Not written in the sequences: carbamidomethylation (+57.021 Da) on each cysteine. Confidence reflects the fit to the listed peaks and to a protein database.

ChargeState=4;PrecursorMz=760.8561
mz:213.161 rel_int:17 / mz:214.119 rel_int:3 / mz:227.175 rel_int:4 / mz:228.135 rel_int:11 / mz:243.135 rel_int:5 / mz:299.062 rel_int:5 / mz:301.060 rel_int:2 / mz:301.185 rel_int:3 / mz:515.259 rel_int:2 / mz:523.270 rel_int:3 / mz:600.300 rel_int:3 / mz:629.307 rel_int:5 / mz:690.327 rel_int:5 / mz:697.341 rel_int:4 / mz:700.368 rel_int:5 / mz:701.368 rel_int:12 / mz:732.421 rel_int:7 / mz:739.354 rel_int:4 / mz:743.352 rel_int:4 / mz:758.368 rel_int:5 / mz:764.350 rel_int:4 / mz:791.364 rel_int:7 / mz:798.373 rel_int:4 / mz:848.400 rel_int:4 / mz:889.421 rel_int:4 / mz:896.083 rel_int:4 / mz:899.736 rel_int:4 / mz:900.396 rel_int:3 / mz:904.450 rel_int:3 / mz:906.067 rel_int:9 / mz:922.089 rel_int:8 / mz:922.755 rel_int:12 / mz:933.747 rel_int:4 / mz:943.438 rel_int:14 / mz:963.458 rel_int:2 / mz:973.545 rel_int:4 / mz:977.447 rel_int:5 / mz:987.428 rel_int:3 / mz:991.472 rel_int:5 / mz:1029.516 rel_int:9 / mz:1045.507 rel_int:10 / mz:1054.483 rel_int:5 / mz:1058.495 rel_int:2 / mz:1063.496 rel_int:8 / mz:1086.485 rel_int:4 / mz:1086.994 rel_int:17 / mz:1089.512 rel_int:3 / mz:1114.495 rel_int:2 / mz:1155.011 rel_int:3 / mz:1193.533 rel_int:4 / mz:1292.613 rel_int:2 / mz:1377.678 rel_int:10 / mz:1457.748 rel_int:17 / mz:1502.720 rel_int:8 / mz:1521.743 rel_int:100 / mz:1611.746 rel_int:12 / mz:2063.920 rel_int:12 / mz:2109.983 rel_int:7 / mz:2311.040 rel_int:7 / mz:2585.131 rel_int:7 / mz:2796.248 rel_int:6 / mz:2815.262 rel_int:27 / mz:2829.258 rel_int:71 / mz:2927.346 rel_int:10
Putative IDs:
1) LVIENYHGGSEM[+15.9949]VSMPNHPNKPEMGTR (toss-up)
2) LVIENYHGGSEMVSM[+15.9949]PNHPNKPEMGTR (toss-up)
Same sequence; the site is what is uncertain.
Species: Enterobacter cloacae | Neutral mass: 3039.395 Da
Fragment ions (best match): 213.161: b2 | 515.259: y9^2 | 600.300: b11^2 | 690.327: y6 | 798.373: y14^2 | 943.438: y25^3 | 977.447: y17-17^2 | 1029.516: y9 | 1054.483: y20-64^2 | 1086.485: y20^2 | 1155.011: y21^2 | 1377.678: y12 | 2927.346: y26

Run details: The sample is from Enterobacter cloacae. Recorded for this sample: strain: ATCC 23355; material: cell lysate; extract: streptavidin enrichment of click-labelled proteins. The sample was digested using trypsin. MS used: Q Exactive Plus. The peak lists were processed by MaxQuant, which moves fragments of known charge to their 1+ m/z.